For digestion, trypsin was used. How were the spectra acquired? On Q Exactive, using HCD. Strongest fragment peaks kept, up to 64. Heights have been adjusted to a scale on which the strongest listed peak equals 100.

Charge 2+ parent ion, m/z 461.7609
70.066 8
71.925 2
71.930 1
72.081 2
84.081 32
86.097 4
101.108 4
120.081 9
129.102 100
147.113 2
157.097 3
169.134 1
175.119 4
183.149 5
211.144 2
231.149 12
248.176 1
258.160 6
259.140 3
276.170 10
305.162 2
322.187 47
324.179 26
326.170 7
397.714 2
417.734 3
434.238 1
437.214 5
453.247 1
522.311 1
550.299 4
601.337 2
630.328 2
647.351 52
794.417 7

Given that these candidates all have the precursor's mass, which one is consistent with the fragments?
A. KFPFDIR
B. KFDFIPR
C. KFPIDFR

(C)

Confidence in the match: 99%
Ion assignments:
647.351,y5+
322.187,y2+
84.081,Imm-K-NH3
324.179,y5++
276.170,b2+
120.081,Imm-F
70.066,Imm-P
326.170,int(PID)
794.417,y6+
258.160,b2-H2O+
437.214,y3+
183.149,int(PI-CO)
175.119,y1+
550.299,y4+
86.097,Imm-L/I
101.108,a1+
211.144,int(PI)
305.162,y2-NH3+
630.328,y5-NH3+
601.337,b5+
397.714,y6++
248.176,a2+
453.247,parent-NH3++